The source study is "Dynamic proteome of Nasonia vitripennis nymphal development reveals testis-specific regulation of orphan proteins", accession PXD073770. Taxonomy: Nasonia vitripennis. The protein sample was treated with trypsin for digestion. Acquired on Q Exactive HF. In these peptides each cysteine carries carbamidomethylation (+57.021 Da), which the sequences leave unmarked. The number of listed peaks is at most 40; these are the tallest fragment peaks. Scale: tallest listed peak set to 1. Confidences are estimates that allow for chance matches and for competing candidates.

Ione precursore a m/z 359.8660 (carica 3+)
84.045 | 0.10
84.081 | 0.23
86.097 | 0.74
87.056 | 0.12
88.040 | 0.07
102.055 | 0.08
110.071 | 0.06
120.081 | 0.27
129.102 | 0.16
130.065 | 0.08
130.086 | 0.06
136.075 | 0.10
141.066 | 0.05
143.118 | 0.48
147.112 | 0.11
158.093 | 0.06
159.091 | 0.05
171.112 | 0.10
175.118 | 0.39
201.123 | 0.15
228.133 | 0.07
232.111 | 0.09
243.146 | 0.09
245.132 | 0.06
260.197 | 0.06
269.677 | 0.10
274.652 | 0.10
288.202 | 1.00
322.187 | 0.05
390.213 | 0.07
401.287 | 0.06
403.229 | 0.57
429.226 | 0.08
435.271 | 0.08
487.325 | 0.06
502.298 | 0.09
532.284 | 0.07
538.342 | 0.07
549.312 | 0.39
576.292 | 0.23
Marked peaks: {"immonium K-NH3": 84.081, "immonium L/I": 86.097, "a1": 87.056, "immonium D": 88.040, "immonium F": 120.081, "y1-NH3": 158.093, "immonium W": 159.091, "y1": 175.118, "b2": 243.146, "y2": 288.202, "y3": 403.229, "b3": 429.226, "y4": 502.298, "b4": 576.292}
Match: NKWFVDIR
Chance of being right: 99%
Formula: C51H76N14O12; Mass error: -0.5 ppm; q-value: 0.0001; Source protein: Transcriptional coactivator p15 (PC4) C-terminal domain-containing protein (100115748, A0A7M7QT92); Residues: 100-107; Organism: Nasonia vitripennis